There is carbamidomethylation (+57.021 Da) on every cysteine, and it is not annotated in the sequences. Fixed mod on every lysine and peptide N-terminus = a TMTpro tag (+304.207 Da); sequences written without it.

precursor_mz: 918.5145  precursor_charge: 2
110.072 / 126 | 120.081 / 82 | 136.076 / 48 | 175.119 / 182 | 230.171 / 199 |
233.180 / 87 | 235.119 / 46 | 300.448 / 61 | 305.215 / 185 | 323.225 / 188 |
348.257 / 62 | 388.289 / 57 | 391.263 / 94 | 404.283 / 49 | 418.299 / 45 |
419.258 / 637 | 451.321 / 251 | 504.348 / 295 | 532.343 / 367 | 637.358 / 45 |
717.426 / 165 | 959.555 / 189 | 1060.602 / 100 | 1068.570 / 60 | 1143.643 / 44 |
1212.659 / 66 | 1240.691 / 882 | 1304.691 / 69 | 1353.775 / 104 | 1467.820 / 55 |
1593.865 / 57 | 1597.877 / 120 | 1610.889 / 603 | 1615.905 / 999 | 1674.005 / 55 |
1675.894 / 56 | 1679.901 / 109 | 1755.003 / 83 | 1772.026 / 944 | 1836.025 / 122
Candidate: NIPM(+15.99)TLELLQSTR - 99%
Mods: oxidation on M4
Molecular formula: C73[13C]7H139N19[15N]2O25S
Bond coverage: 6 of 12
Protein's organism: Homo sapiens
Measured neutral mass: 1835.014 Da
Order not shown by the fragments: P3-M4, L6-E7, L8-T12
Fragment annotation: {"175.119": "y1", "305.215": "intact tag", "391.263": "a1", "419.258": "b1", "504.348": "a2", "532.343": "b2", "717.426": "y6", "959.555": "y8", "1060.602": "y9", "1143.643": "y10-CH4SO", "1240.691": "y11-CH4SO", "1304.691": "y11", "1353.775": "y12-CH4SO", "1836.025": "p"}

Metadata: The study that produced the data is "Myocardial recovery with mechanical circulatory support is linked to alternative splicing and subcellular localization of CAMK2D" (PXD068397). Species of origin: Homo sapiens. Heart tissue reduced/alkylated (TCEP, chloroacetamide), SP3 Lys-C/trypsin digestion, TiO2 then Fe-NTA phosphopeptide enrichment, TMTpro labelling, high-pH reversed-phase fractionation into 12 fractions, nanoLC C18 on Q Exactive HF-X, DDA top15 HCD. The sample was digested using trypsin. Measurements were performed with Q Exactive HF-X as the instrument. Peaks come from MaxQuant's processed lists, in which most multiply charged fragments are given as 1+.